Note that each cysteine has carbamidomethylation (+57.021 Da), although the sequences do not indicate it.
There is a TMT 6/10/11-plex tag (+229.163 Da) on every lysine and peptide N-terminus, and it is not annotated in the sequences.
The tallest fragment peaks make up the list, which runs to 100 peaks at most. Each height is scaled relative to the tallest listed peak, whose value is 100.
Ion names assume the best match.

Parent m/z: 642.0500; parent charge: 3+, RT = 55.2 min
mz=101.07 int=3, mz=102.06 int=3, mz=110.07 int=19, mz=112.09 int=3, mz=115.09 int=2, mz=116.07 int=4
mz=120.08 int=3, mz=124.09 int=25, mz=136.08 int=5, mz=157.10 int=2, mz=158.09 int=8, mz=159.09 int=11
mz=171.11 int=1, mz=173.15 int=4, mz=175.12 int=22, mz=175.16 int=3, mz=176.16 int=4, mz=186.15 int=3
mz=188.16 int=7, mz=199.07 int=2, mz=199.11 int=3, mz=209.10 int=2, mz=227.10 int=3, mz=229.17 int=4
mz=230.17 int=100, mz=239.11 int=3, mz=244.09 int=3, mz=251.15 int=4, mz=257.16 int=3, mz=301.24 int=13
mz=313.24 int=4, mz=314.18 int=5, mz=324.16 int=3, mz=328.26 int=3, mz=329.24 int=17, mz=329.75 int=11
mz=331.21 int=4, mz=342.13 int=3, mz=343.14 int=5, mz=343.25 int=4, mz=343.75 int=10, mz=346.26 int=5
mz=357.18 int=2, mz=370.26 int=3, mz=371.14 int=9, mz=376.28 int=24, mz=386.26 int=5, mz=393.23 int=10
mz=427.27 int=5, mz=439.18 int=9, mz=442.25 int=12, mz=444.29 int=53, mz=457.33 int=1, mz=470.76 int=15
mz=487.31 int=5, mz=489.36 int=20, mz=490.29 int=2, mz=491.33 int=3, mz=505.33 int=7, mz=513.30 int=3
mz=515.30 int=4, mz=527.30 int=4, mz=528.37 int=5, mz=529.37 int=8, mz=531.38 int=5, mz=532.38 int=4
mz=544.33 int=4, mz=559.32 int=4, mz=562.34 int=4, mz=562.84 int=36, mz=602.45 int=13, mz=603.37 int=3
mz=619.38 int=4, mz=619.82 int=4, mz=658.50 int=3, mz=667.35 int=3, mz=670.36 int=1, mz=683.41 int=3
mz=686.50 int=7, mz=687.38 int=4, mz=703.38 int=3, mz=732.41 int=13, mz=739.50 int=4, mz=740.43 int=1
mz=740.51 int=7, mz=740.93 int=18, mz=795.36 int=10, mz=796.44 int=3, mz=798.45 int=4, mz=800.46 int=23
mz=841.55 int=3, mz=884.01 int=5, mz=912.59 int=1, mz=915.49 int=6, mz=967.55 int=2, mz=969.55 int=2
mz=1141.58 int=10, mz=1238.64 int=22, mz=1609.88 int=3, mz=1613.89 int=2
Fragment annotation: 230.17 whole tag, 444.29 y4, 562.84 b6++, 800.46 y7, 175.12 y1, 1238.64 y11, 740.93 b9++, 329.24 b1, 301.24 a1, 732.41 b9-NH3++, 343.75 b2++, 1141.58 y10, 439.18 internal PPED, 158.09 y1-NH3, 505.33 b5++, 686.50 b2, 915.49 y8, 314.18 y3-NH3, 427.27 y4-NH3, 798.45 y12++, 619.38 b7++, 619.82 y11++, 331.21 y3, 559.32 y5, 687.38 y6, 257.16 y2-NH3, 683.41 b8++, 342.13 internal PED, 101.07 imm Q, 658.50 a2, 112.09 imm R-NH3, 102.06 imm E, 324.16 internal PPE, 357.18 internal DLQ, 670.36 y6-NH3
Top hit: VKPPEDLQDLGVR
Confidence: 99%
Mods: only the fixed ones; Elemental formula: C80[13C]8H148N20[15N]2O25; Mass error: +4.5 ppm; Explained intensity: 54%; Bonds covered: 10 of 12; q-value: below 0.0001; Measured neutral mass: 1923.128 Da; Order not shown by the fragments: P4-E5, G11-V12

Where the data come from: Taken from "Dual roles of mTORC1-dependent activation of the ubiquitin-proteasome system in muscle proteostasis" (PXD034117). The sample material stems from Mus musculus. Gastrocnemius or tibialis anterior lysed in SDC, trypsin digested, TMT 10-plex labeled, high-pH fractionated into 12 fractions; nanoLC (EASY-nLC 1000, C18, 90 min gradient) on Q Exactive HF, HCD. Sample conditions: material: skeletal muscle. Cleaved with trypsin. Note that the instrument was Q Exactive HF.